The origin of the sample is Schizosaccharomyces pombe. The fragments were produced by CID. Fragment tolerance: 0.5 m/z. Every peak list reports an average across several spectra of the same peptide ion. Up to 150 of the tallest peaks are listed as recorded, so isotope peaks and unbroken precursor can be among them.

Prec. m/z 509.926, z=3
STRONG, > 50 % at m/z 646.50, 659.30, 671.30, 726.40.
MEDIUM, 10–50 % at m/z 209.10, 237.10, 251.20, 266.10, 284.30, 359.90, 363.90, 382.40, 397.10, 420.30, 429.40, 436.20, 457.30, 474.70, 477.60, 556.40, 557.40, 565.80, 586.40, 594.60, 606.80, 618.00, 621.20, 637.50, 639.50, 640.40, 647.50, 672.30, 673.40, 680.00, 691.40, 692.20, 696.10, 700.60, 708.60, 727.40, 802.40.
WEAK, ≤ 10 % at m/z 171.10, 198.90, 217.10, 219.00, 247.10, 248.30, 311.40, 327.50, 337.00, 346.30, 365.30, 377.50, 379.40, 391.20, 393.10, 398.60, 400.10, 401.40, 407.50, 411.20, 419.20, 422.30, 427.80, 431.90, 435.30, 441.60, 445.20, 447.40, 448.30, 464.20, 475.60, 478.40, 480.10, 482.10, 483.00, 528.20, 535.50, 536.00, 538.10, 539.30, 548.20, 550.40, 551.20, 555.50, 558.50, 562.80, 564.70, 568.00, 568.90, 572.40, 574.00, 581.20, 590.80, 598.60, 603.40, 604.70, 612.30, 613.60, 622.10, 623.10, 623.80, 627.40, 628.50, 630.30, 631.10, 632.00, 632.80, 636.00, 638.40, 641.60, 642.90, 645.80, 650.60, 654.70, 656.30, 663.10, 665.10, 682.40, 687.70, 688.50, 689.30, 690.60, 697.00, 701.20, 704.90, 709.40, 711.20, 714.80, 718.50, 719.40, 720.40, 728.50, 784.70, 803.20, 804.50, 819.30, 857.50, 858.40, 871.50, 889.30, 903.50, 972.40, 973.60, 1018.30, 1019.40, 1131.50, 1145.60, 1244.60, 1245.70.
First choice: HVYGVDMSEIIHK, 0.99
Chemical formula: C68H106N18O20S
Intensity explained: 42%
Backbone bonds with an ion: 11 of 12
Source protein: Protein arginine N-methyltransferase 1 (rmt1, Q9URX7)
Protein positions: 79-91
Ions assigned: a2 at 209.10; b2 at 237.10; y2-H2O at 266.10; y2 at 284.30; y6²⁺ at 363.90; y3 at 397.10; y7²⁺ at 429.40; b8-H2O²⁺ at 436.20; b4 at 457.30; b5 at 556.40; y11-H2O²⁺ at 637.50; y5 at 639.50; y5 isotope at 640.40; y11²⁺ at 646.50; b6 at 671.30; b6 isotope at 672.30; b12²⁺ at 691.40; y12²⁺ at 696.10; y6 at 726.40; y6 isotope at 727.40; b7 at 802.40; y7 at 857.50; y7 isotope at 858.40; y8 at 972.40; y8 isotope at 973.60; b9 at 1018.30; b9 isotope at 1019.40; b10 at 1131.50; b11 at 1244.60; b11 isotope at 1245.70